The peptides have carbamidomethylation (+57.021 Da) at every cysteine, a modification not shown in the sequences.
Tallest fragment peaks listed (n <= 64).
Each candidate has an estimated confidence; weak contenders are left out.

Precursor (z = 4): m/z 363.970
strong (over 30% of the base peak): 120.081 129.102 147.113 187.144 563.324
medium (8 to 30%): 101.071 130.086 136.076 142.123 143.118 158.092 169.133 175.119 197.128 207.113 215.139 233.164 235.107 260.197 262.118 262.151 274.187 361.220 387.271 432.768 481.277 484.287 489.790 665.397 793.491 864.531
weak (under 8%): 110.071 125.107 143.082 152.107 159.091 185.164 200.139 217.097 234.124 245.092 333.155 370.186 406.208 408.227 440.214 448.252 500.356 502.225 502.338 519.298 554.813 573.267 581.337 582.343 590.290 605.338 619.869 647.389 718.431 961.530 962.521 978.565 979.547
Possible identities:
#1 LTLFNAKYNKIK	99%
Modified residues: none | Elemental formula: C69H113N17O17 | Share of listed intensity explained: 63% | Bonds covered: 9 of 11 | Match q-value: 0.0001 | Protein: Mimecan (OGN, P20774) | Protein positions: 189-200 | Organism: Homo sapiens | Neutral mass: 1451.851 Da
Labelled peaks: 120.081 imm F | 129.102 y1-18 | 130.086 y1-17 | 136.076 imm Y | 147.113 y1 | 187.144 a2 | 197.128 b2-18 | 200.139 AK internal | 215.139 b2 | 234.124 FN-28 internal | 260.197 y2 | 262.118 FN internal | 333.155 FNA internal | 406.208 KYN internal | 432.768 y7(2+) | 481.277 y8-17(2+) | 489.790 y8(2+) | 502.338 y4 | 554.813 y9-17(2+) | 563.324 y9(2+) | 619.869 y10(2+) | 665.397 y5 | 793.491 y6 | 864.531 y7 | 978.565 y8

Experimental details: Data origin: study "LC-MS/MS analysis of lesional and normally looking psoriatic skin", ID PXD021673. Species sampled: Homo sapiens. The sample: material: healthy skin; clinical group: healthy volunteer. Digested with trypsin. The spectra come from Q Exactive, and fragmentation was by HCD.